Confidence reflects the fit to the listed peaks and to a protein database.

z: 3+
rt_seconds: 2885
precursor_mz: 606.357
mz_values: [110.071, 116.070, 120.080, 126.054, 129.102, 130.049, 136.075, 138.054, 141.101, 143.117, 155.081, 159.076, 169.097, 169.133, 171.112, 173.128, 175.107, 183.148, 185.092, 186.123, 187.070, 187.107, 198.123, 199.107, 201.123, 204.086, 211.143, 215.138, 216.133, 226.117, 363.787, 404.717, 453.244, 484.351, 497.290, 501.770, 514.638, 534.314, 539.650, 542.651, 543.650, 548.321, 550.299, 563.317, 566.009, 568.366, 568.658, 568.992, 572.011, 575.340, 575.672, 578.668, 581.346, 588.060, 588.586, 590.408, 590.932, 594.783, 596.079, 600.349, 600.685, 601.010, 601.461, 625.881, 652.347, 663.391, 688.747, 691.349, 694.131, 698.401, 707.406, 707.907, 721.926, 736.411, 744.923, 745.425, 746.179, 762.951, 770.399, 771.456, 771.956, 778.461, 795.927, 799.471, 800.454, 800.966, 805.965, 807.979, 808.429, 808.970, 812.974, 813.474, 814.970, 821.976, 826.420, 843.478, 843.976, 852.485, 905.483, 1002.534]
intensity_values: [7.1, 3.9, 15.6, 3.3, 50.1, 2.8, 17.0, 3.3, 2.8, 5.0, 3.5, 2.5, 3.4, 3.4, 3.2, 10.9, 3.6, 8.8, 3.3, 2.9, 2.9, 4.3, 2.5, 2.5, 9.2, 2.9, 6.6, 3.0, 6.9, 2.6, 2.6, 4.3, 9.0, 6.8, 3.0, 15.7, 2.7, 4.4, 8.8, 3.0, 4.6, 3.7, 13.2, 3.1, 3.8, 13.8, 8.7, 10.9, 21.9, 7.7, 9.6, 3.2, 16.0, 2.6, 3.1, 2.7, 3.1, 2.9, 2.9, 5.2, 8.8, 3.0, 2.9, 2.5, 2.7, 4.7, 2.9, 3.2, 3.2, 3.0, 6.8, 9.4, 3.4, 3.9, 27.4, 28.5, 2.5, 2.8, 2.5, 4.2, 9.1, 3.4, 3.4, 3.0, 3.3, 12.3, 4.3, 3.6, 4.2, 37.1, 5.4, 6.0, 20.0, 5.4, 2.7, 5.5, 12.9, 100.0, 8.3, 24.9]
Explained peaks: y2 +VG 175.107 | y11^2 663.391 | y12^2 +Y 744.923 | y13^2 +K 808.970 | y13^3 539.650 | y14^2 +S 852.485 | y14^3 568.658 | b2 +IS 201.123 | b12^2 778.461 | b13^2 +S 821.976 | y12-NH3^2 736.411 | y13-NH3^2 800.454 | y14-H2O^2 843.478 | y14-NH3^2 843.976 | b13-H2O^2 812.974 | a2 173.128 | prec-H2O^3 600.349 | imm(Y) 136.075 | y14^3 iso1 568.992 | prec-H2O^3 iso1 600.685 | y12^2 iso1 745.425 | b13-H2O^2 iso1 813.474
Interpretation: ISKYILRWRPKNSVG (very high)
Bond coverage: 6 of 14; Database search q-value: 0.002; Neutral mass: 1816.049 Da

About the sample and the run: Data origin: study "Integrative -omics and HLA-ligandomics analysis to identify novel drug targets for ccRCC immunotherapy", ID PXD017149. Derived from Homo sapiens. The sample: material: tumor tissue; clinical group: clear cell renal cell carcinoma; extract: HLA class II peptides (Tü39 and L243 immunoprecipitation). Protease digestion: not performed. Data were collected with HCD fragmentation on LTQ Orbitrap.